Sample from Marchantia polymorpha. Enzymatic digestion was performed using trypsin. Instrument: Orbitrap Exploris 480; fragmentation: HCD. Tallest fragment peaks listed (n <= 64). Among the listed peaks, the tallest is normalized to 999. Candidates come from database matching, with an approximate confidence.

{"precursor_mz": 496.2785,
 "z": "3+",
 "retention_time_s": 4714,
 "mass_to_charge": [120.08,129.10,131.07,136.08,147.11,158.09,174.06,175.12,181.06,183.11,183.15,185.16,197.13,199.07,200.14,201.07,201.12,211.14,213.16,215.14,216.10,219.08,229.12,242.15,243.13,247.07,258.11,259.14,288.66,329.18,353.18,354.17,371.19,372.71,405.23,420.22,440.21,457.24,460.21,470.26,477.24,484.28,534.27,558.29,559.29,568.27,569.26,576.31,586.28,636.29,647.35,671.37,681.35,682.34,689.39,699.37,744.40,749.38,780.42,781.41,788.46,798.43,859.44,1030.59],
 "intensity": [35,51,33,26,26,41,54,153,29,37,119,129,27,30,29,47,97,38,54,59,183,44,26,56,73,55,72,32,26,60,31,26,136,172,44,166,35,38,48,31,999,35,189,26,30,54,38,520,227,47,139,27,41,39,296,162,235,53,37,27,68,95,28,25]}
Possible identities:
1. SQIQEIVLVGGSTR (very high)
Modified residues: none; Formula: C63H111N19O22; Theoretical neutral mass: 1485.8151 Da; Precursor mass error: -1.0 ppm; Share of listed intensity explained: 71%; Species: Marchantia polymorpha; Stretches of unproven order: S1-Q2, G11-T13
Peak labels: 175.12 (y1), 420.22 (y4), 477.24 (y5), 576.31 (y6), 288.66 (y6 2+), 689.39 (y7), 788.46 (y8), 1030.59 (y10), 216.10 (b2), 329.18 (b3), 457.24 (b4), 586.28 (b5), 699.37 (b6), 798.43 (b7), 158.09 (y1-NH3), 259.14 (y2-NH3), 460.21 (y5-NH3), 559.29 (y6-NH3), 199.07 (b2-NH3), 440.21 (b4-NH3), 568.27 (b5-H2O), 569.26 (b5-NH3), 681.35 (b6-H2O), 682.34 (b6-NH3), 780.42 (b7-H2O), 781.41 (b7-NH3), 671.37 (a6), 185.16 (int(IV-CO)), 213.16 (int(IV)), 215.14 (int(EI-CO)), 242.15 (int(QI)), 243.13 (int(EI)), 258.11 (int(QE)), 353.18 (int(IQE-H2O)), 371.19 (int(IQE)), 470.26 (int(QEIV)), 484.28 (int(IQEI))